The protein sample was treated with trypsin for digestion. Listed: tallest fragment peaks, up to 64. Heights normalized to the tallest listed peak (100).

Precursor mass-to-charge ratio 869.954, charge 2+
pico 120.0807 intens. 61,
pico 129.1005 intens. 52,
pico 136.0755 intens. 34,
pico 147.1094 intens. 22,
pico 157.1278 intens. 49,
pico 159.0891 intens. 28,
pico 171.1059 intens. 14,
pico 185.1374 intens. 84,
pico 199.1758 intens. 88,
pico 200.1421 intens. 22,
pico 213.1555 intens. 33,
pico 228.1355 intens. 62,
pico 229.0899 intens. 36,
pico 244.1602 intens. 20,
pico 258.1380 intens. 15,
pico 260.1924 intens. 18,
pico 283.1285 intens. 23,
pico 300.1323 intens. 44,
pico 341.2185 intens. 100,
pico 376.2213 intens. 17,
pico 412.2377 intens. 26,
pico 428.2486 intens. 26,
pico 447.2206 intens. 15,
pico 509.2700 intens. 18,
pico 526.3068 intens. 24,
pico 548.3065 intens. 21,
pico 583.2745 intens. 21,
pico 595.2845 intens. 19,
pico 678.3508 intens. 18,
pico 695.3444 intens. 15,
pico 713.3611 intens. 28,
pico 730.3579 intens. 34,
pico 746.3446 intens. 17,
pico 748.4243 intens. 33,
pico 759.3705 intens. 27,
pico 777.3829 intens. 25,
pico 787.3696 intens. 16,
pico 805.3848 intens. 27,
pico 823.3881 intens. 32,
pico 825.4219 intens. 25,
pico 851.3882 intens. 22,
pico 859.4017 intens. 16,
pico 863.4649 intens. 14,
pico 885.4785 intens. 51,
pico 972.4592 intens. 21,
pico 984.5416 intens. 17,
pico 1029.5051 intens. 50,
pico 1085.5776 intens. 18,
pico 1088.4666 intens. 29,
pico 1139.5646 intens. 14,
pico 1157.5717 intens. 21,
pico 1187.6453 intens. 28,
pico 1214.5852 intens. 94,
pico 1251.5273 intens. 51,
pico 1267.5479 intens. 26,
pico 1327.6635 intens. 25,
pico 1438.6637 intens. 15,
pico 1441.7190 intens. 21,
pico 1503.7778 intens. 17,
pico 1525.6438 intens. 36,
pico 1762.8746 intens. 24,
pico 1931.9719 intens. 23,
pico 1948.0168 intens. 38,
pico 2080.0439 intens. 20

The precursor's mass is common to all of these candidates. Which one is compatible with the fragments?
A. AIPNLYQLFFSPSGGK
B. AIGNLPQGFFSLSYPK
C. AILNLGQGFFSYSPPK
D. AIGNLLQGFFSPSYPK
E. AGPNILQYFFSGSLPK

The answer is AILNLGQGFFSYSPPK, option C. The b and y ion matches total 0 for A, 0 for B, 9 for C, 4 for D and 0 for E.

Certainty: probable
Annotation: 341.2185 y3, 1214.5852 y11, 120.0807 Imm-F, 1029.5051 y9, 136.0755 Imm-Y, 428.2486 y4, 1327.6635 y12, 825.4219 y7, 1157.5717 y10, 1441.7190 y13, 678.3508 y6, 1139.5646 y10-H2O